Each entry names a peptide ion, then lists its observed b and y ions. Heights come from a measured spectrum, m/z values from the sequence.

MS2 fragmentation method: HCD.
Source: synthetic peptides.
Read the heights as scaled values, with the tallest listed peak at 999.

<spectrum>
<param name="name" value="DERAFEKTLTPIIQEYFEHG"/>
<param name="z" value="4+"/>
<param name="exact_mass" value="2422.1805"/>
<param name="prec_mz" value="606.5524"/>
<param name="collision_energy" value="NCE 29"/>
<moz>213.098 245.077 326.640 342.141 430.223 455.190 489.209 511.733 545.780 596.304 619.283 644.830 652.273 701.372 748.326 757.914 781.315 821.944 876.421 886.465 909.374 1022.458 1090.553 1191.600</moz>
<y>270 40 70 110 100 80 250 50 30 500 50 280 350 999 100 270 400 70 40 50 250 70 20 30</y>
<label>"y2" "b2" "y5^2+" "y3" "b11^3+" "y7^2+" "y4" "y8^2+" "b9^2+" "b10^2+" "b5" "b11^2+" "y5" "b12^2+" "b6" "b13^2+" "y6" "b14^2+" "b7" "b15^2+" "y7" "y8" "b9" "b10"</label>
</spectrum>

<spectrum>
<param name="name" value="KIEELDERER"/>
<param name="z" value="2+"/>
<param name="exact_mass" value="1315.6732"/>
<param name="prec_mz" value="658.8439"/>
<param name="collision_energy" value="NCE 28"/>
<moz>175.119 242.186 304.162 371.229 460.263 473.733 500.271 538.254 589.305 594.796 613.356 704.332 728.383 817.416 857.425 946.459 1013.526 1075.501 1142.569</moz>
<y>749 60 70 60 210 360 70 300 999 290 60 200 759 80 180 160 40 170 380</y>
<label>"y1" "b2" "y2" "b3" "y3" "y7^2+" "b4" "y8^2+" "y4" "y9^2+" "b5" "y5" "b6" "y6" "b7" "y7" "b8" "y8" "b9"</label>
</spectrum>

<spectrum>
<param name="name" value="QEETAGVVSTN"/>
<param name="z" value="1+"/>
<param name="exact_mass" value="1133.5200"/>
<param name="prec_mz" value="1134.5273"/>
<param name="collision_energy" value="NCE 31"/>
<moz>133.061 234.108 258.108 321.140 387.151 420.209 488.199 559.236 576.299 616.257 715.326 814.394</moz>
<y>204 259 759 389 814 204 296 259 185 592 999 370</y>
<label>"y1" "y2" "b2" "y3" "b3" "y4" "b4" "b5" "y6" "b6" "b7" "b8"</label>
</spectrum>

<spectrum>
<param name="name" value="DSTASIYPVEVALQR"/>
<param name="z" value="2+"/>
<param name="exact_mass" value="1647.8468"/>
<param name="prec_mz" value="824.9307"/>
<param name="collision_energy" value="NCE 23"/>
<moz>175.119 303.178 304.114 375.151 416.262 456.269 462.183 487.299 537.801 575.267 586.367 673.377 715.410 723.901 738.330 814.478 911.531 1074.594 1162.563 1187.678 1274.710 1345.747</moz>
<y>20 20 40 80 30 20 100 60 60 120 30 20 80 10 140 20 999 909 20 130 200 20</y>
<label>"y1" "y2" "b3" "b4" "y3" "y8^2+" "b5" "y4" "y9^2+" "b6" "y5" "y12^2+" "y6" "y13^2+" "b7" "y7" "y8" "y9" "b11" "y10" "y11" "y12"</label>
</spectrum>

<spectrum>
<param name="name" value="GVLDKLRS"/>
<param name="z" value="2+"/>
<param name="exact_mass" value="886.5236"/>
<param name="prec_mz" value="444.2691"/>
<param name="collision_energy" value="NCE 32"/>
<moz>157.097 252.169 262.151 270.181 309.682 366.224 375.235 391.748 415.758 503.330 513.303 618.357 626.387 731.441</moz>
<y>999 73 49 901 97 439 171 49 49 439 24 779 24 779</y>
<label>"b2" "y4^2+" "y2" "b3" "y5^2+" "y6^2+" "y3" "b7^2+" "y7^2+" "y4" "b5" "y5" "b6" "y6"</label>
</spectrum>

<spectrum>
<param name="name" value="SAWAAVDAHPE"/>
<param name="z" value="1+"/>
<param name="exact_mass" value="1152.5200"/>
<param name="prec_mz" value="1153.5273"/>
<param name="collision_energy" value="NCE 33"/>
<moz>159.076 245.113 345.156 382.172 416.193 453.209 487.230 568.236 586.298 667.305 701.325 738.342 772.362 809.379 909.421</moz>
<y>50 999 569 569 829 240 999 200 450 120 430 60 380 50 579</y>
<label>"b2" "y2" "b3" "y3" "b4" "y4" "b5" "y5" "b6" "y6" "b7" "y7" "b8" "y8" "b9"</label>
</spectrum>

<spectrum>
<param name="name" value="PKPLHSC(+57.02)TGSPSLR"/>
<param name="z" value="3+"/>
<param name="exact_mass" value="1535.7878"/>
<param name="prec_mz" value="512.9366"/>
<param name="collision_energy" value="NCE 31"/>
<moz>175.119 226.155 236.648 287.179 330.695 410.710 472.288 489.745 533.261 551.259 559.320 607.801 616.341 656.327 717.389 720.375 877.420 964.452 1101.511</moz>
<y>40 180 20 20 10 10 110 10 20 400 30 60 100 999 110 170 90 180 50</y>
<label>"y1" "b2" "y4^2+" "b5^2+" "b6^2+" "b7^2+" "y4" "b9^2+" "b10^2+" "y10^2+" "y5" "y11^2+" "y6" "y12^2+" "y7" "y13^2+" "y8" "y9" "y10"</label>
</spectrum>

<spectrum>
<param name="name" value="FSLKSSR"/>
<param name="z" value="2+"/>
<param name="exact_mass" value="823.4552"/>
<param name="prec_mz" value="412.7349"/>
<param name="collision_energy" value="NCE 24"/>
<moz>175.119 235.108 239.143 262.151 295.685 339.201 348.192 349.183 476.287 477.278 563.319 590.362 677.394</moz>
<y>50 300 50 40 440 999 10 490 10 689 10 609 300</y>
<label>"y1" "b2" "y4^2+" "y2" "y5^2+" "y6^2+" "b3" "y3" "b4" "y4" "b5" "y5" "y6"</label>
</spectrum>

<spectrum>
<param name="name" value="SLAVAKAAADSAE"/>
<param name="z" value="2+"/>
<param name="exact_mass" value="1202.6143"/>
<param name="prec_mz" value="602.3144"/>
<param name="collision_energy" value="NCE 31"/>
<moz>148.060 201.123 219.098 272.160 306.130 371.229 421.157 442.266 449.753 492.194 493.269 634.268 641.398 712.435 762.363 783.472 833.400 898.499 932.468 985.531 1003.505 1056.568</moz>
<y>869 999 410 779 80 170 30 100 30 30 70 30 130 180 140 100 410 170 220 200 420 70</y>
<label>"y1" "b2" "y2" "b3" "y3" "b4" "y4" "b5" "b10^2+" "y5" "b11^2+" "y7" "b7" "b8" "y8" "b9" "y9" "b10" "y10" "b11" "y11" "b12"</label>
</spectrum>

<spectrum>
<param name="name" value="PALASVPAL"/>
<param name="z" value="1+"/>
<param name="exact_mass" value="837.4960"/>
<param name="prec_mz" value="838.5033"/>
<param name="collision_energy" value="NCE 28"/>
<moz>169.097 282.181 300.192 353.218 399.260 440.250 539.319 636.372</moz>
<y>208 506 415 999 104 636 415 39</y>
<label>"b2" "b3" "y3" "b4" "y4" "b5" "b6" "b7"</label>
</spectrum>